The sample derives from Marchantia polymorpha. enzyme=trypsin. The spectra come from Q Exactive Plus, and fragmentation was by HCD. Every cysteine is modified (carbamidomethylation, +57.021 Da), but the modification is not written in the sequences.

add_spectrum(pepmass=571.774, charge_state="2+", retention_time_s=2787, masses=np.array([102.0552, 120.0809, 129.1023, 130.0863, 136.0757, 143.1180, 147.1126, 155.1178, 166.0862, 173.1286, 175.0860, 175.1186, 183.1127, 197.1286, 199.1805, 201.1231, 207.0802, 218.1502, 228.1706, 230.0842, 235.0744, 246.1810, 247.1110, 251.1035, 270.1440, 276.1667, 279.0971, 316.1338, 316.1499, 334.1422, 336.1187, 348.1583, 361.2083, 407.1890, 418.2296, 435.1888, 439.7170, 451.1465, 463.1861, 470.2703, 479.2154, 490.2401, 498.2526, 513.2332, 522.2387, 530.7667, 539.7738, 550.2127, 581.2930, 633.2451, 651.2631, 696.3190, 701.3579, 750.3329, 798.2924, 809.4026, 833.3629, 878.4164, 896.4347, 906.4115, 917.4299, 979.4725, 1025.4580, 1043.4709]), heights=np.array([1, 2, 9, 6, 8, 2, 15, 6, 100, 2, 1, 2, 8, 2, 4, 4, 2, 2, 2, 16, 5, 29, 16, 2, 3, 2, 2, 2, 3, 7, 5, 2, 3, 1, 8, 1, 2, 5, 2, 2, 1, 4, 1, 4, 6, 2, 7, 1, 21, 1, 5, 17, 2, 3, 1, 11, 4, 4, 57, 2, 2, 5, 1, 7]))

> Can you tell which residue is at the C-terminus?
That is lysine (K).

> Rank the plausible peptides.
VM(ox)SLDYGDVK
Match confidence: 99%

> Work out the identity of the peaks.
129.10 → y1-H2O
130.09 → y1-NH3
136.08 → imm Y
147.11 → y1
173.13 → SL-CO internal
183.11 → b2-CH4SO
201.12 → SL internal
207.08 → M(ox)S-CO internal
228.17 → y2-H2O
235.07 → M(ox)S internal
246.18 → y2
247.11 → b2
251.10 → DY-CO internal
270.14 → b3-CH4SO
279.10 → DY internal
316.13 → b3-H2O
316.15 → SLD internal
334.14 → b3
336.12 → DYG internal
348.16 → M(ox)SL internal
361.21 → y3
418.23 → y4
435.19 → YGDV internal
439.72 → y8-H2O(2+)
451.15 → DYGD internal
463.19 → M(ox)SLD internal
479.22 → SLDY internal
490.24 → y9-CH4SO(2+)
498.25 → b5-CH4SO
513.23 → y9-H2O(2+)
522.24 → y9(2+)
539.77 → prec-CH4SO(2+)
581.29 → y5
696.32 → y6
809.40 → y7
833.36 → b8-CH4SO
878.42 → y8-H2O
896.43 → y8
979.47 → y9-CH4SO
1025.46 → y9-H2O
1043.47 → y9

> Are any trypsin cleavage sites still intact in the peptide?
No.

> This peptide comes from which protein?
NTF2 domain-containing protein (AXG93_1593s1500, A0A176WNK1), residues 71 to 80.